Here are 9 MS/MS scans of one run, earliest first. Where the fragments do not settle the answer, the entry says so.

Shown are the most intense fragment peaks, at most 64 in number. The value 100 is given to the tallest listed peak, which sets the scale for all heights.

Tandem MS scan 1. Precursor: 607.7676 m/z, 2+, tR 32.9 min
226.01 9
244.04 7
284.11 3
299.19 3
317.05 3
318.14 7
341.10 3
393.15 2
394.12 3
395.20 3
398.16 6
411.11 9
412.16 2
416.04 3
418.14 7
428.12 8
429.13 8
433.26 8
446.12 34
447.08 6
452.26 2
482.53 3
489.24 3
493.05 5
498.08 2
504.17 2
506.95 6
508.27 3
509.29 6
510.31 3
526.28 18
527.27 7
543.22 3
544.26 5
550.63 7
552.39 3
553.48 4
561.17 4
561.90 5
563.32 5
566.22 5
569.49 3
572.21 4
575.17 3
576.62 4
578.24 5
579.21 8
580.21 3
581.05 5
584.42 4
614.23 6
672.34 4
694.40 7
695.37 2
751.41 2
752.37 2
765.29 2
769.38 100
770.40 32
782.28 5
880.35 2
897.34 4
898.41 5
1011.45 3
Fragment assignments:
- 299.19: b3-H2O
- 317.05: b3
- 318.14: y3
- 418.14: a4
- 428.12: b4-H2O
- 433.26: y4
- 446.12: b4
- 447.08: b4 M+1
- 504.17: y5
- 526.28: b5-NH3
- 527.27: b5-NH3 M+1
- 543.22: b5
- 614.23: b6
- 672.34: y7
- 751.41: y8-H2O
- 765.29: b8-NH3
- 769.38: y8
- 770.40: y8 M+1
- 782.28: b8
- 897.34: b9
- 898.41: y9
- 1011.45: b10
Plausible peptides:
#1 DSNEPAPADNKG | high, 99%
Residues the ladder does not order: D1-N3, K11-G12

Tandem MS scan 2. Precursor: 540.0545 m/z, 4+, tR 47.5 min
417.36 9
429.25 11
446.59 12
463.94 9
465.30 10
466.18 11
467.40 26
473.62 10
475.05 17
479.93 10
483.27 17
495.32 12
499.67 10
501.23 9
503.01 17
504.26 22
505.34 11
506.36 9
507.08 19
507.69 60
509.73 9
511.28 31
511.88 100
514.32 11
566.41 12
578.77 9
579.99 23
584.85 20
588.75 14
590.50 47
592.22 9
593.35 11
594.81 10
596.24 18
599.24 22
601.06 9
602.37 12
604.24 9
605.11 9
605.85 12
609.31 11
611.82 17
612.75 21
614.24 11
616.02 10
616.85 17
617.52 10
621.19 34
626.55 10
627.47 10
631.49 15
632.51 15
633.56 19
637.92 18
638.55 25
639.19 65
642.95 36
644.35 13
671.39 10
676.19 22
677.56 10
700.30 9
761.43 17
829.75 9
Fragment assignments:
- 507.69: y13(3+)
- 611.82: y10(2+)
- 829.75: y14(2+)
Plausible peptides:
#1 DKKQHGIKFLRLC(+57.02)GETVK | high, 99%
Residues the ladder does not order: D1-Q4, G6-K8, F9-K18

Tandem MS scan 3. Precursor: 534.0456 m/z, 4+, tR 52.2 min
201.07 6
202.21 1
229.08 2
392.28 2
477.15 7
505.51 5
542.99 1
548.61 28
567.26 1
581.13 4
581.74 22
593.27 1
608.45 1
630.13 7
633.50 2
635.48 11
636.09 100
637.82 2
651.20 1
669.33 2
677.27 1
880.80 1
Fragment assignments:
- 229.08: b2
- 548.61: y14(3+)
- 581.74: y15(3+)
- 636.09: y16(3+)
Plausible peptides:
#1 DLYVPRKC(+57.02)SATNRIIQAK | low, 60%
#2 none of these | low, 40%

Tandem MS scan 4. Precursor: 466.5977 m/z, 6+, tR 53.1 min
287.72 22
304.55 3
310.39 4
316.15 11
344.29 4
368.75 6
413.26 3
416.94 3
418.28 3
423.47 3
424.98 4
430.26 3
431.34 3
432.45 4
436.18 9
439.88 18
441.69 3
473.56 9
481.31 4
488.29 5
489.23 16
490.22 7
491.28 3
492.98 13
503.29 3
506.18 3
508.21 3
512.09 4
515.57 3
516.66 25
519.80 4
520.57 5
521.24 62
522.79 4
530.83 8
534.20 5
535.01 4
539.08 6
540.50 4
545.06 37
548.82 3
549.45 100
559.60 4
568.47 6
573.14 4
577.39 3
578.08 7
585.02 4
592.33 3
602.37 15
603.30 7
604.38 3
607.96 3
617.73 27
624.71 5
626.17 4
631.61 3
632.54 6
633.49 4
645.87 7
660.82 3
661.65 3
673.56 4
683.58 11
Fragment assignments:
- 473.56: y8(2+)
- 489.23: b4
- 490.22: b4 M+1
- 530.83: y9(2+)
- 602.37: b5
- 603.30: b5 M+1
- 617.73: b16(3+)
- 632.54: y5
Plausible peptides:
#1 DRC(+57.02)GLLLERHAKIATDGQKPFLKK | high, 99%
Residues the ladder does not order: D1-G4, L6-T15, G17-K19, P20-K24

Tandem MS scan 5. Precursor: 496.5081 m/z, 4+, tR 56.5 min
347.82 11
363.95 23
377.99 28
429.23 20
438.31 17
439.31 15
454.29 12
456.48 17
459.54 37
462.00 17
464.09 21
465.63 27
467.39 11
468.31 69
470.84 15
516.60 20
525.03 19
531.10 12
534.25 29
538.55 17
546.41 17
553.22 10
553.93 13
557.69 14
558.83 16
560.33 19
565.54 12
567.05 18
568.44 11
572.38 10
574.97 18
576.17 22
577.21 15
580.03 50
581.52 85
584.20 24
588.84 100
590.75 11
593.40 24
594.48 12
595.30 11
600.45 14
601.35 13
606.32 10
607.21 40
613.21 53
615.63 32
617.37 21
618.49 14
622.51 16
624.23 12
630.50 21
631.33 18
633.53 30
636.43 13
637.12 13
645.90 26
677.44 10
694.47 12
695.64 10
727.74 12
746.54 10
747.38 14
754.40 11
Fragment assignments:
- 459.54: b7(2+)
- 468.31: b4-H2O
- 538.55: b9(2+)
- 588.84: b10(2+)
- 593.40: y5
- 594.48: y5 M+1
- 615.63: y11(2+)
- 617.37: b5
- 694.47: y6
- 754.40: b6
Plausible peptides:
#1 DRITMHYTGTLTNGKKF | high, 99%
Residues the ladder does not order: D1-M5, T8-G9, N13-F17

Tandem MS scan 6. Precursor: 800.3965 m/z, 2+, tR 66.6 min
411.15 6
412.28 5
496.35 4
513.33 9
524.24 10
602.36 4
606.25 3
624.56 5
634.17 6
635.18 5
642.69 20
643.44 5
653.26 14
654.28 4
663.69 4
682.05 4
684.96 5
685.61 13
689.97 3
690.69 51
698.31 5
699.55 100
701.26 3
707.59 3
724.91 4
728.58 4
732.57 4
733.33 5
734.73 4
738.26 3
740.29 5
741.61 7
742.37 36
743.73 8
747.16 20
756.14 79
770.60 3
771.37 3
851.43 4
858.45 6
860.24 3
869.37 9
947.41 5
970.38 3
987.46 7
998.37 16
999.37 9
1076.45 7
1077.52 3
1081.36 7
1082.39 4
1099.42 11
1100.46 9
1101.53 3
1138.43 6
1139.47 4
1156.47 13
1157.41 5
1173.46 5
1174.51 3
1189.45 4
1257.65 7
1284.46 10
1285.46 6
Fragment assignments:
- 411.15: b4
- 524.24: b5
- 602.36: y6
- 642.69: b12(2+)
- 653.26: b6
- 654.28: b6 M+1
- 699.55: b13(2+)
- 740.29: b7
- 756.14: b14(2+)
- 869.37: b8
- 947.41: y9
- 970.38: a9
- 998.37: b9
- 999.37: b9 M+1
- 1076.45: y10
- 1077.52: y10 M+1
- 1081.36: b10-H2O
- 1082.39: b10-H2O M+1
- 1099.42: b10
- 1100.46: b10 M+1
- 1138.43: b11-H2O
- 1139.47: b11-H2O M+1
- 1156.47: b11
- 1157.41: b11 M+1
- 1284.46: b12
- 1285.46: b12 M+1
Plausible peptides:
#1 DASHLESEETGKLIA | high, 99%
Residues the ladder does not order: D1-H4

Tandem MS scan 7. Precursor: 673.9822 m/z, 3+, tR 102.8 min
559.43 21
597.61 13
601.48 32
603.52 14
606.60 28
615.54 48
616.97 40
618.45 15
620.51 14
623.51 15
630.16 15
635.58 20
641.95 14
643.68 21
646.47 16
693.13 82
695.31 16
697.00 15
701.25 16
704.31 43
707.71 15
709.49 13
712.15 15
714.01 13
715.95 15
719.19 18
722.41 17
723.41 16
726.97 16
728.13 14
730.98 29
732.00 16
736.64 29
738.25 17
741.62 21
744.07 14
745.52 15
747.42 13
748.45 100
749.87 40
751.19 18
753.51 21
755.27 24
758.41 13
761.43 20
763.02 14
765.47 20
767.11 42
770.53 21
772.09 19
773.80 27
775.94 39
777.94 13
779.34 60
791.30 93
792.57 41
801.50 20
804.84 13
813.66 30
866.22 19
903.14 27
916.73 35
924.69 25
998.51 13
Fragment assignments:
- 615.54: b13(2+)
- 749.87: b16(2+)
- 791.30: y7
- 801.50: b9
- 916.73: b18(2+)
Plausible peptides:
#1 DAKVGSATAEEGIPDGWM(+15.99)GL | low, 60%
#2 none of these | low, 40%

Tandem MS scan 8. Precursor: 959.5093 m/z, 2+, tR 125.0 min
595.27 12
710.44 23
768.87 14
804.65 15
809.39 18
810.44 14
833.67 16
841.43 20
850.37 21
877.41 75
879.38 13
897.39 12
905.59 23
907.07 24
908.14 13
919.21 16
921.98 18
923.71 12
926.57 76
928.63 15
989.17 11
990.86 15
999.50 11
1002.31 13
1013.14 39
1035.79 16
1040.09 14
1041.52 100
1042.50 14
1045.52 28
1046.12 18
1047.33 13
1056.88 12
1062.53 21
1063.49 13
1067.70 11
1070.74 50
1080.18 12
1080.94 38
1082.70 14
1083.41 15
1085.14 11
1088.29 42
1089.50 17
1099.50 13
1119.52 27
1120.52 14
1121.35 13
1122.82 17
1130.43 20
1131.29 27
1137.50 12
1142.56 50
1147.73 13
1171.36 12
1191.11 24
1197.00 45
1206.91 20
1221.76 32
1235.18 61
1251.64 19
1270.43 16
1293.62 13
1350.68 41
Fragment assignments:
- 877.41: y8
- 1041.52: b10
- 1042.50: b10 M+1
- 1251.64: b12
- 1350.68: b13
Plausible peptides:
#1 DSLVENAKALPLVGEYLS | fairly high, 90%
Residues the ladder does not order: D1-L10, P11-L12, G14-S18

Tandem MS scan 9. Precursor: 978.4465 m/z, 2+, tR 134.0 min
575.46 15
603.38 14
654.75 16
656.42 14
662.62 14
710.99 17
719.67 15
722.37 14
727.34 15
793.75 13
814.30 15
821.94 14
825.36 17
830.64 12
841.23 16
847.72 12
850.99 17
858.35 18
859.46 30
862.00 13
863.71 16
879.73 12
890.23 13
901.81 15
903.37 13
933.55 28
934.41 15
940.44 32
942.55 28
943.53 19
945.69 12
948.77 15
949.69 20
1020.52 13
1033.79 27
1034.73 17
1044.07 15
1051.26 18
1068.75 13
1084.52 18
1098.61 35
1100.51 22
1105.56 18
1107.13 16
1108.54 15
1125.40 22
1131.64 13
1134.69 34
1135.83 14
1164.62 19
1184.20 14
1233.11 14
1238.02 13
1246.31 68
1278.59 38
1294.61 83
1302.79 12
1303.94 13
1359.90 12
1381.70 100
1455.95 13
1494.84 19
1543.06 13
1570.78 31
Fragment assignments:
- 575.46: b5
- 825.36: y7
- 858.35: b8
- 1098.61: y9
- 1131.64: b10
- 1294.61: y11
- 1381.70: y12
- 1494.84: y13
- 1570.78: b14
Plausible peptides:
#1 DNTMLSPVLC(+57.02)NPLDFGY | high, 99%
Residues the ladder does not order: D1-M4, P7-V8, L9-C10, N11-D14, F15-Y17

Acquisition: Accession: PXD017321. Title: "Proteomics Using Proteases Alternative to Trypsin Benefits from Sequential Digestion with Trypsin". The sample was sourced from Schizosaccharomyces pombe OY26. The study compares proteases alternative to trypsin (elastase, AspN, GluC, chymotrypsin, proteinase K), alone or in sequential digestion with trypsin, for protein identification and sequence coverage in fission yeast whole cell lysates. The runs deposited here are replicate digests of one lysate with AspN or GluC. The sample: strain: oy26; material: whole cell lysate; extract: in-gel digest with AspN. Cleaved with Asp-N. The fragmentation method was CID, and the measurements were made on LTQ Orbitrap Elite. Fragment tolerance: 0.5 m/z.